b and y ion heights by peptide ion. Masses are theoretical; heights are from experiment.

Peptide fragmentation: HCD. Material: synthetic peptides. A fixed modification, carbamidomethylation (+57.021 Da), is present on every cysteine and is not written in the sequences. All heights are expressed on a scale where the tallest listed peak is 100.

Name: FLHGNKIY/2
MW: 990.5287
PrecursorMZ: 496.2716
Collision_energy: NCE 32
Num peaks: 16
182.081 58 y1
261.160 11 b2
295.165 15 y2
349.193 11 b6++
366.195 100 y6++
398.219 49 b3
405.735 19 b7++
422.737 12 y7++
455.240 12 b4
537.303 4 y4
569.283 20 b5
594.325 16 y5
697.378 63 b6
731.383 42 y6
810.462 12 b7
844.468 4 y7

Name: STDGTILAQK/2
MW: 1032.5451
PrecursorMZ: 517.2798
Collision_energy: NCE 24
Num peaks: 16
147.113 11 y1
189.087 46 b2
275.171 9 y2
304.114 10 b3
346.208 20 y3
361.135 5 b4
459.293 20 y4
462.183 4 b5
473.764 8 y9++
572.377 20 y5
575.267 2 b6
673.424 13 y6
688.351 5 b7
730.446 38 y7
759.388 4 b8
845.473 100 y8

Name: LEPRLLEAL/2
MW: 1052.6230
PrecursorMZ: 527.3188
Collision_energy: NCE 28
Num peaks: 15
132.102 18 y1
203.139 16 y2
243.134 34 b2
305.190 2 b5++
332.182 1 y3
406.255 14 y7++
426.253 3 b7++
461.771 2 b8++
496.288 1 b4
609.372 14 b5
722.456 8 b6
811.504 100 y7
851.499 25 b7
922.536 20 b8
940.546 4 y8

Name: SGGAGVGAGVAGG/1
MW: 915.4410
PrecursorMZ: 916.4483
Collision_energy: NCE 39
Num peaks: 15
133.061 8 y2
145.061 13 b2
202.082 55 b3
204.098 34 y3
273.119 38 b4
303.166 6 y4
330.141 100 b5
360.188 4 y5
429.209 28 b6
431.225 1 y6
486.231 11 b7
488.246 4 y7
557.268 8 b8
614.289 11 b9
713.358 3 b10

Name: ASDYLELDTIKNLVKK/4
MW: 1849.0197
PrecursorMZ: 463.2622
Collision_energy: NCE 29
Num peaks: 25
147.113 31 y1
159.076 24 b2
274.103 12 b3
275.208 13 y2
315.215 3 y8+++
353.557 4 y9+++
365.253 3 y6++
374.276 2 y3
391.252 6 y10+++
421.795 7 y7++
437.167 10 b4
471.961 10 y12+++
472.319 26 y8++
526.315 11 y13+++
529.832 48 y9++
550.251 6 b5
586.374 57 y10++
601.403 9 y5
650.895 94 y11++
679.293 5 b6
707.437 100 y12++
729.498 7 y6
788.969 24 y13++
846.483 5 y14++
1058.657 3 y9

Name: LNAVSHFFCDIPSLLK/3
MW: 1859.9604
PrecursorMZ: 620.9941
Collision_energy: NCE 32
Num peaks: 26
147.113 15 y1
228.134 53 b2
260.197 19 y2
279.186 8 y5++
299.171 19 b3
373.281 7 y3
460.313 8 y4
557.366 100 y5
596.266 5 b10++
670.450 27 y6
688.855 31 y11++
732.371 45 y12++
769.399 2 b7
781.905 24 y13++
785.477 18 y7
817.424 72 y14++
874.445 56 y15++
916.468 3 b8
945.507 21 y8
1092.576 40 y9
1191.525 26 b10
1239.644 35 y10
1304.609 3 b11
1376.703 5 y11
1463.735 8 y12
1488.694 2 b13